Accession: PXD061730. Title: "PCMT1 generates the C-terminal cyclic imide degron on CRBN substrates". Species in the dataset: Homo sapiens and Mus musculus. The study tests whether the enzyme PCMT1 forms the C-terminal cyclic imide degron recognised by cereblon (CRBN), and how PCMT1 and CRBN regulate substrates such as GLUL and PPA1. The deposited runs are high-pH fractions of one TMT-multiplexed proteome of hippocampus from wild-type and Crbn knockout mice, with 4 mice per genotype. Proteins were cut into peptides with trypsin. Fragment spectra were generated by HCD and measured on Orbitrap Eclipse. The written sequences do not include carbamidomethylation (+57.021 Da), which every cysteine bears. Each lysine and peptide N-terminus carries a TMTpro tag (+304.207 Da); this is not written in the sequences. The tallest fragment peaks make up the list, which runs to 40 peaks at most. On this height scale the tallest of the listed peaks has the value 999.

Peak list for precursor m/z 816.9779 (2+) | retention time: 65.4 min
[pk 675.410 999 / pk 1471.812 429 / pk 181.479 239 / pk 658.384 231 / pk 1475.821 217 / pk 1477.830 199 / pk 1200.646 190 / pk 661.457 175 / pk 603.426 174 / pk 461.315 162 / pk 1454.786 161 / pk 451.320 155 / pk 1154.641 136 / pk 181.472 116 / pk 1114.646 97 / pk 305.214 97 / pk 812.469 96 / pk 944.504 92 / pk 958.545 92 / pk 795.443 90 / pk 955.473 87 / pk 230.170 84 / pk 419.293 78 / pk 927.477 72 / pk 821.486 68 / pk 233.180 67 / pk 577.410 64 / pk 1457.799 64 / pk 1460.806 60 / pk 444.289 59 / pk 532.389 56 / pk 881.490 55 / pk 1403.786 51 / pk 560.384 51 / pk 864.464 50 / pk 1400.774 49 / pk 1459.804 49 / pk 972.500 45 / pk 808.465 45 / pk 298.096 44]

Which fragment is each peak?
451.320 -> y1, 661.457 -> y3, 821.486 -> y4, 958.545 -> y5, 461.315 -> b1, 560.384 -> b2, 675.410 -> b3, 812.469 -> b4, 972.500 -> b5, 1154.641 -> y7-18, 658.384 -> b3-17, 795.443 -> b4-17, 955.473 -> b5-17, 532.389 -> a2, 944.504 -> a5, 808.465 -> p-17^2, 298.096 -> internal HC, 305.214 -> whole tag

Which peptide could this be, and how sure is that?
1. RVDHCPIK	high, 99%

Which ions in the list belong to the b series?
b1, b2, b3, b4 and b5.

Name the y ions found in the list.
y1, y3, y4 and y5.